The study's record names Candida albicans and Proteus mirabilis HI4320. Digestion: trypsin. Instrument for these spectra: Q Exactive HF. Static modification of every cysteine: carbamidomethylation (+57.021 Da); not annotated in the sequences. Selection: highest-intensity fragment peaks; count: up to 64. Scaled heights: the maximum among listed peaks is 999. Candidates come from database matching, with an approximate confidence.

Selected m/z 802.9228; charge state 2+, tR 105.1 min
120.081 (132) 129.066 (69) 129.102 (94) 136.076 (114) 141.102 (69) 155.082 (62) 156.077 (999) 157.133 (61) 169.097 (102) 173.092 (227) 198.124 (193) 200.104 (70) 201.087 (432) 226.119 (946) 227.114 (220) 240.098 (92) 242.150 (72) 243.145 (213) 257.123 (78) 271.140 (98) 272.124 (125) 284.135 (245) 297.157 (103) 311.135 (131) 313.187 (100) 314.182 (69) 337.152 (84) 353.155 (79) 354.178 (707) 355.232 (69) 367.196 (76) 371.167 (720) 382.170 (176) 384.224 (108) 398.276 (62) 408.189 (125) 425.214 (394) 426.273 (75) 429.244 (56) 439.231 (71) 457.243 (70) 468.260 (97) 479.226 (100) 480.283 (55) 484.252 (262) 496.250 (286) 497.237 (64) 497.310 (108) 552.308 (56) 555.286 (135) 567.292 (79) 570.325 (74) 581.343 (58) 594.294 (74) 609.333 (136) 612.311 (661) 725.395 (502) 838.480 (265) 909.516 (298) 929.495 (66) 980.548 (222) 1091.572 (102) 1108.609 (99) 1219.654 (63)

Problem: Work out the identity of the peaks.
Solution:
156.077	y1+
227.114	y2+
284.135	y3+
371.167	y4+
484.252	y5+
555.286	y6+
612.311	y7+
725.395	y8+
838.480	y9+
909.516	y10+
980.548	y11+
1108.609	y12+
201.087	b2+
272.124	b3+
497.237	b5+
353.155	y4-H2O+
594.294	y7-H2O+
1219.654	y13-NH3+
479.226	b5-H2O+
173.092	a2+
129.066	GA internal
141.102	AP-CO internal
169.097	AP internal
198.124	PQ-CO internal
200.104	QA internal
226.119	PQ internal
242.150	LGA internal
257.123	QQ internal
271.140	QAA internal
297.157	APQ internal
354.178	PQQ internal
355.232	AILG internal
384.224	QAAI internal
425.214	APQQ internal
496.250	PQQAA internal
609.333	PQQAAI internal

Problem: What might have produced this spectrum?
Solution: AEAPQQAAILGAISGAH (prob. 99%)

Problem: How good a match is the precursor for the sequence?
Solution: The theoretical value, m/z 802.9232, yields a relative error of -0.5 ppm.